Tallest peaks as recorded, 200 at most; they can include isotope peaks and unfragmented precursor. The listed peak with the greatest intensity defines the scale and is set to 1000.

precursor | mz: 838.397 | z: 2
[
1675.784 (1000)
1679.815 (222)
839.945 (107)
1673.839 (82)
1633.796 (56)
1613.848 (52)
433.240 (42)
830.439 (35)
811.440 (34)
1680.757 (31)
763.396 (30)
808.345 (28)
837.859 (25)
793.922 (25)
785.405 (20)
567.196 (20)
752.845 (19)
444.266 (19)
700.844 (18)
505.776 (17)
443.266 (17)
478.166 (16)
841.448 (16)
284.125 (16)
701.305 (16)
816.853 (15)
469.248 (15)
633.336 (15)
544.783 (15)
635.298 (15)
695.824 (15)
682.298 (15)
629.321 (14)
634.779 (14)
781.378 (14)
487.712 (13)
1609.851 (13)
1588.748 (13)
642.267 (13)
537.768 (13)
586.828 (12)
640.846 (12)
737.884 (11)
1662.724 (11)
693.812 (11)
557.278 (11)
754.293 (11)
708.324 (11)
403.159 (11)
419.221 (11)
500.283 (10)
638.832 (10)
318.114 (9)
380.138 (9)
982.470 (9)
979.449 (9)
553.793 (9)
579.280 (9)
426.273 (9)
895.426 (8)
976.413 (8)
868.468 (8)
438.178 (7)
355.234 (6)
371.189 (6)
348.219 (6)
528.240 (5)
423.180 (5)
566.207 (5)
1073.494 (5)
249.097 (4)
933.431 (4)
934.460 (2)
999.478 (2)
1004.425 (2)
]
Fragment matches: 433.240 -> y4; 811.440 -> y7; 868.468 -> y8; 249.097 -> b2; 380.138 -> b3; 566.207 -> b5; 808.345 -> b7; 701.305 -> b13++; 1675.784 -> precursor
Leading candidate: (pyro)-QHMADLEGHLQSAQK
ID confidence: 90%
Close rivals: n/a
Explained intensity: 47%

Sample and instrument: The sample is from Homo sapiens. Experimental condition: strain: Caco-2; material: cells. Protein cleavage by trypsin. Instrument: Q Exactive. Multiply charged fragments may be listed at their singly charged m/z, since the data were charge-deconvoluted.